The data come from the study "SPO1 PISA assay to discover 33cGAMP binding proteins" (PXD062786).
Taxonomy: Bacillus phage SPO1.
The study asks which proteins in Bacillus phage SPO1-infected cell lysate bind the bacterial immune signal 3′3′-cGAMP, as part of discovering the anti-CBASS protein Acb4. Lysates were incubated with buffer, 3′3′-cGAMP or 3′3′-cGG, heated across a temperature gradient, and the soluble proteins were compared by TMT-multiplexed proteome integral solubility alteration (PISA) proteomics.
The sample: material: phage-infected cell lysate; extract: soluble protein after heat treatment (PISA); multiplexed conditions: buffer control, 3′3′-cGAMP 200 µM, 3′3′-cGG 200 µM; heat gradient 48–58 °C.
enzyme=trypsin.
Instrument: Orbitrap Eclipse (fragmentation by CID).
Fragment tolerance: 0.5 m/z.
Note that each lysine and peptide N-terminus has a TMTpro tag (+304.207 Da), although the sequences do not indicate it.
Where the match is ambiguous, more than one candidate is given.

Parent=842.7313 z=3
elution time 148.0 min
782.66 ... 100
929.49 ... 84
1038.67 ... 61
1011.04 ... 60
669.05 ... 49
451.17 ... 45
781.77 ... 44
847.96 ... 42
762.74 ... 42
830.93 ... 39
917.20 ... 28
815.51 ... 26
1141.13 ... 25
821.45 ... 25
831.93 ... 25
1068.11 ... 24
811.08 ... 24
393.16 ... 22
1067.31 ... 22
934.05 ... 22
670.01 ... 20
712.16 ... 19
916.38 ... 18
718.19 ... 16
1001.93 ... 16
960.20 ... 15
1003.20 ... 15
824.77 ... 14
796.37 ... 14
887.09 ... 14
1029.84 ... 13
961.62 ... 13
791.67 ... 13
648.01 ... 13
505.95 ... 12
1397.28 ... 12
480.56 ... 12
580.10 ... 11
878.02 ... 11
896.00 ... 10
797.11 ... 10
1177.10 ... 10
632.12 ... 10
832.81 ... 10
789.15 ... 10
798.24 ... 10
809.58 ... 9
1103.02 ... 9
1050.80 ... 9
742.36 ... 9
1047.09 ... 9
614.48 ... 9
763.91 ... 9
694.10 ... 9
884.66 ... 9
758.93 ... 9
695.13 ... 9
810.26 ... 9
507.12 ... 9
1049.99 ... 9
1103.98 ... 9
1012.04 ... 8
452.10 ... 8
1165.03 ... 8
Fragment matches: y3 +M[Oxidation]AR at 393.16, y4 +L at 505.95, y5 +Y at 669.05, y14^2+ at 884.66, y17^2+ +AGY at 1029.84, b5 at 887.09, b9^2+ at 712.16, b10^2+ +T at 762.74, b12^2+ +GL at 847.96, b13^2+ +Y at 929.49, b14^2+ +Y at 1011.04, b15^2+ +L at 1067.31, b16^2+ +M[Oxidation] at 1141.13, y5 isotope at 670.01
Candidates, best first:
1. YAGYQYDEETGLYYLM[Oxidation]AR (90%)
Mods: oxidation on M16; Monoisotopic mass: 2525.1745 Da; Matched intensity: 33%; Bond coverage: 10 of 17; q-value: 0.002; Measured neutral mass: 2525.172 Da; Stretches of unproven order: A2-Y4, Y6-E9, G11-L12, A17-R18